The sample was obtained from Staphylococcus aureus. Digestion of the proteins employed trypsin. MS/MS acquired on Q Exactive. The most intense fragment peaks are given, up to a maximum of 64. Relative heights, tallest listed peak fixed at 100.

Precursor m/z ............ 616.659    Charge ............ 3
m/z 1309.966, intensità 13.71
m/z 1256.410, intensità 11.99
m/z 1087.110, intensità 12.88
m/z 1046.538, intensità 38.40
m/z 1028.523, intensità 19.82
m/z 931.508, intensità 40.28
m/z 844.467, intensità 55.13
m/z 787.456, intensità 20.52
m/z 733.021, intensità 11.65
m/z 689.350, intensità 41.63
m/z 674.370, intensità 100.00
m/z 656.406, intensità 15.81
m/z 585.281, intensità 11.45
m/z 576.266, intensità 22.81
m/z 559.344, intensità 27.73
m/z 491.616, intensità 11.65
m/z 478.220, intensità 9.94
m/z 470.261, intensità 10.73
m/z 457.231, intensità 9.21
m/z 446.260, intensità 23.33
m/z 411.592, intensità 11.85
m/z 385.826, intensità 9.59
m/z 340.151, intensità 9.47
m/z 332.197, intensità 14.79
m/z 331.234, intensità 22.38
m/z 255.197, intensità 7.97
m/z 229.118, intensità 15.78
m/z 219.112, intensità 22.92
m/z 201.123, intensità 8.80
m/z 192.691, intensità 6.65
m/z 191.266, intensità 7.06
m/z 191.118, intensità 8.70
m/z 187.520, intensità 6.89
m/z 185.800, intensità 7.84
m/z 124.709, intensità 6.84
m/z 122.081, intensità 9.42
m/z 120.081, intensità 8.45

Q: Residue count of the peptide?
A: Residues: 17.

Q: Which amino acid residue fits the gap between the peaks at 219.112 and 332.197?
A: Spacing 113.085 -> leucine or isoleucine (L/I), residue mass 113.084.

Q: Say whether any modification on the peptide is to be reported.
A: No, none to report.

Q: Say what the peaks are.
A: 331.23 = y3, 446.26 = y4, 559.34 = y5, 674.37 = y6, 787.46 = y7, 931.51 = y9, 1046.54 = y10, 219.11 = b2, 332.20 = b3, 689.35 = b6, 1028.52 = y10-H2O, 191.12 = a2, 201.12 = LD-CO internal, 229.12 = LD internal, 457.23 = LDID internal, 120.08 = immonium F

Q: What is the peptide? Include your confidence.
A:
1. FAILDEIDSGLDIDALK - 99%

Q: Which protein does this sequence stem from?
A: ABC superfamily ATP binding cassette transporter, ABC protein (sufC, A0A0D1IDK8), residues 167 to 183; the same sequence is also encoded elsewhere (other genes: 2).